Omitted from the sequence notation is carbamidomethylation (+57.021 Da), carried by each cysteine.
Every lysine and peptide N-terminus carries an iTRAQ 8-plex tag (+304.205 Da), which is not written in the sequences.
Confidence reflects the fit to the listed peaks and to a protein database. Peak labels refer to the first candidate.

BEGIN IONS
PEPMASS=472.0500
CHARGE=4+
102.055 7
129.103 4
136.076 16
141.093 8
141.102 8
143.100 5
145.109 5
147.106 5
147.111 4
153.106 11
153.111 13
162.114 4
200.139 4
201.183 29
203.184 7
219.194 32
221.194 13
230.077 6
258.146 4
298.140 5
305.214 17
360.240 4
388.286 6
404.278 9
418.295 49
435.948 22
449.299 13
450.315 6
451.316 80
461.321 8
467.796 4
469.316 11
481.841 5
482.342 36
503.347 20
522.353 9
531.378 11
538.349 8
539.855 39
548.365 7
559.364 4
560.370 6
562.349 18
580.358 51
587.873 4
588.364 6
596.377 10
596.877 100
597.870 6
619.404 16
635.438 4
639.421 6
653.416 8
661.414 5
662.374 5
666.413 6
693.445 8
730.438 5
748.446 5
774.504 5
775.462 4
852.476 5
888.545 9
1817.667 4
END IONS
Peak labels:
m/z 451.316: y1+ +K
m/z 580.358: y2+ +E
m/z 693.445: y3+ +L
m/z 418.295: b1+ +L
m/z 531.378: b2+ +L
m/z 482.342: b3++ +K
m/z 539.855: b4++ +D
m/z 596.877: b5++ +N
m/z 653.416: b6++ +L
m/z 562.349: y2-H2O+
m/z 587.873: b5-H2O++
m/z 588.364: b5-NH3++
m/z 467.796: prec-NH3++++
m/z 230.077: internal DN
m/z 661.414: internal LKD
m/z 662.374: internal KDN
m/z 775.462: internal LKDN
m/z 102.055: Imm-E
m/z 305.214: intact tag
Shortlist: {"LLKDNLEK": "99%"}
Monoisotopic mass: 1884.1812 Da
Precursor mass error: -5.5 ppm
Order taken from the database: none

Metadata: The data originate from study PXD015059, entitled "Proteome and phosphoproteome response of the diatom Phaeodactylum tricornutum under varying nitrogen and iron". The specimen is from Phaeodactylum tricornutum. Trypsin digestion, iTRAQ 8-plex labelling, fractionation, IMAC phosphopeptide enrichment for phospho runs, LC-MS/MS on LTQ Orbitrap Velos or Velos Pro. Conditions of this sample: material: cells; fraction: fraction 1. Analysis was carried out on LTQ Orbitrap Velos.